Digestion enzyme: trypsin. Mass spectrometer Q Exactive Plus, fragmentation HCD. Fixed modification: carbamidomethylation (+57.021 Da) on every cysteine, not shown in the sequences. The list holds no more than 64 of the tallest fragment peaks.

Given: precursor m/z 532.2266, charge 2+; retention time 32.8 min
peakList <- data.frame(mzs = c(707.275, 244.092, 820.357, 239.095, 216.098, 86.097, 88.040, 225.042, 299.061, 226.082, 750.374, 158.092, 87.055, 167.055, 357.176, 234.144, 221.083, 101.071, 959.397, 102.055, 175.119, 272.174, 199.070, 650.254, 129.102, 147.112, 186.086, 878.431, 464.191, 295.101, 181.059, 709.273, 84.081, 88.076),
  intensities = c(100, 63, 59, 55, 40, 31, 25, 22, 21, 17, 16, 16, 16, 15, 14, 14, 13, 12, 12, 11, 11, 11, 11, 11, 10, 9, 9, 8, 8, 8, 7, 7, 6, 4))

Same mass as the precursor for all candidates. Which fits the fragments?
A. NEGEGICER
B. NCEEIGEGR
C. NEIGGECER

C. b and y ions matched in the spectrum: 4 for A, 1 for B and 7 for C.

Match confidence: 0.99
What each peak is:
immonium L/I	86.097
a1	87.055
immonium E	102.055
y1-NH3	158.092
y1	175.119
a2	216.098
b2-H2O	226.082
b2	244.092
b3	357.176
y3	464.191
y5	650.254
y6	707.275
y7	820.357